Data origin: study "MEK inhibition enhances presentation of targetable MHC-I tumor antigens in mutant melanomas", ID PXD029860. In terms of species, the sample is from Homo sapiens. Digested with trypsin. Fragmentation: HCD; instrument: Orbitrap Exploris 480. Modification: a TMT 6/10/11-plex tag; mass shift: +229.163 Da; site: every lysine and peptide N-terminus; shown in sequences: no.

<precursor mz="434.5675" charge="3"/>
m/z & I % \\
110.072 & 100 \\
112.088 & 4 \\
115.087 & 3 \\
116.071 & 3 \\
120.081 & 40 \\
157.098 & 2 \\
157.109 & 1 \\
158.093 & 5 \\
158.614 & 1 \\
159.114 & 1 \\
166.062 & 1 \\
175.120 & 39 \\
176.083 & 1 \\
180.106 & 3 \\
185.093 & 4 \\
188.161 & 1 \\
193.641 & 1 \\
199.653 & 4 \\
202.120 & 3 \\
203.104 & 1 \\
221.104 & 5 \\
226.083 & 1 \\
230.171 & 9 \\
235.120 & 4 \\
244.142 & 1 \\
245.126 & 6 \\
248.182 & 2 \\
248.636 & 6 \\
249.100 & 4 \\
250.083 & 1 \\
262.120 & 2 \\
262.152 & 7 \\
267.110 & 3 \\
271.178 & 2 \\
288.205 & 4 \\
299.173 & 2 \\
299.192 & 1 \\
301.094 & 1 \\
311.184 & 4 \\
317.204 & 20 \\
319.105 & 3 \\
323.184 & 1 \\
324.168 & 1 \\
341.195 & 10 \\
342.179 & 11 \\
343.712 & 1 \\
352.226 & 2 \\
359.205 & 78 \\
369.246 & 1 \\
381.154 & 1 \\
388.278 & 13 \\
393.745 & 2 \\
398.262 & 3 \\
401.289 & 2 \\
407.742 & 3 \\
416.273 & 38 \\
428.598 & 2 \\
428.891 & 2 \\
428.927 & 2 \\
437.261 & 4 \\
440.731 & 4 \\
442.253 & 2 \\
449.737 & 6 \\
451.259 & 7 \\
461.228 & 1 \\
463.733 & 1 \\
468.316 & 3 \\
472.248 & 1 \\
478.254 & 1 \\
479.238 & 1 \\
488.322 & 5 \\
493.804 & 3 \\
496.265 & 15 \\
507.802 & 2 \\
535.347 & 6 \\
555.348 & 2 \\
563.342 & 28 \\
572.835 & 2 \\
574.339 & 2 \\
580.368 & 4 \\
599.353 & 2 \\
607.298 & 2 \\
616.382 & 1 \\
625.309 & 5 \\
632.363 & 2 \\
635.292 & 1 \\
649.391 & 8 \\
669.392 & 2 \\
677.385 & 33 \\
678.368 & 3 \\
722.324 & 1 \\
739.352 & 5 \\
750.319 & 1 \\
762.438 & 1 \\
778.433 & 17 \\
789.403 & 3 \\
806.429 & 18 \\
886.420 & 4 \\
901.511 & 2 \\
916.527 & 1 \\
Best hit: SVFNEHPSR, confident, 99%
Mods: only the fixed ones
Molecular formula: C54[13C]4H89N16[15N]O17
Calculated mass: 1300.6727 Da
Mass error: +6.1 ppm
Matched intensity: 81%
Protein: LIX1-like protein (LIX1L, Q8IVB5)
Taxon: Homo sapiens
Measured neutral mass: 1300.681 Da
Fragment ions: 175.120 y1 | 262.152 y2 | 359.205 y3 | 180.106 y3++ | 496.265 y4 | 248.636 y4++ | 625.309 y5 | 739.352 y6 | 886.420 y7 | 317.204 b1 | 416.273 b2 | 563.342 b3 | 677.385 b4 | 806.429 b5 | 472.248 b6++ | 157.109 y1-H2O | 158.093 y1-NH3 | 244.142 y2-H2O | 245.126 y2-NH3 | 341.195 y3-H2O | 342.179 y3-NH3 | 478.254 y4-H2O | 479.238 y4-NH3 | 607.298 y5-H2O | 722.324 y6-NH3 | 398.262 b2-H2O | 789.403 b5-NH3 | 463.733 b6-NH3++ | 388.278 a2 | 535.347 a3 | 649.391 a4 | 778.433 a5 | 428.891 p-NH3+++ | 157.098 int(PS-CO) | 185.093 int(PS) | 235.120 int(HP) | 249.100 int(EH-H2O) | 262.120 int(FN) | 267.110 int(EH) | 381.154 int(NEH) | 110.072 imm. H | 112.088 imm. R-NH3 | 120.081 imm. F | 230.171 intact tag